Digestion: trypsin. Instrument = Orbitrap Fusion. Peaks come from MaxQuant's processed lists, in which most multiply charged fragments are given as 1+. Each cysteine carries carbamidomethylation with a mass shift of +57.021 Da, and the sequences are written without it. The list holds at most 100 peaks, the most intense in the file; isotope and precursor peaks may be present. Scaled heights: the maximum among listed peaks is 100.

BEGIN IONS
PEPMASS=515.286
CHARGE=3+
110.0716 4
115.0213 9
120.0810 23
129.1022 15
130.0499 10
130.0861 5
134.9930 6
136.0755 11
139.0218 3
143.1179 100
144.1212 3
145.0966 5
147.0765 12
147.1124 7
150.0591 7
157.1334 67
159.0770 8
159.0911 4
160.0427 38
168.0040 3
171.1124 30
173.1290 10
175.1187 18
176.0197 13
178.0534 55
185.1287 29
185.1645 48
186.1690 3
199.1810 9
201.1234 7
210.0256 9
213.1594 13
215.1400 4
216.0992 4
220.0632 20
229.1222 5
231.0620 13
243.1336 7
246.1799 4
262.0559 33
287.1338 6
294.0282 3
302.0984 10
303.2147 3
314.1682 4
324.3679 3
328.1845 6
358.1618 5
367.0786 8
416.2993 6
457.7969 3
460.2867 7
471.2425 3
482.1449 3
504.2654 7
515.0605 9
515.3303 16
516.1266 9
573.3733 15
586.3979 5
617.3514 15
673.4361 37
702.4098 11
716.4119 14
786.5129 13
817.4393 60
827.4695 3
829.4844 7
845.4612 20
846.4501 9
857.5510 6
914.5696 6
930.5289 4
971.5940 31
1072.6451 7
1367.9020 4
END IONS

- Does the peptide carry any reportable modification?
  None.

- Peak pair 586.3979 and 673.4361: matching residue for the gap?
  Gap of 87.0382 observed, consistent with residue mass 87.0320 for serine (S).

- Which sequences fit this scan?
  {"AVDDATGGAISAVLKR": 0.99}

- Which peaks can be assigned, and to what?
  a(2) 143.1179; a(2) 13C 144.1212; b(2) 171.1124; y(1) 175.1187; int(TGG) 216.0992; int(ATGG) 287.1338; int(DDA) 302.0984; y(2) 303.2147; y(3) 416.2993; y(9) 2+ 457.7969; y(5) 586.3979; y(6) 673.4361; y(7) 786.5129; y(8) 857.5510; y(9) 914.5696; y(10) 971.5940; y(11) 1072.6451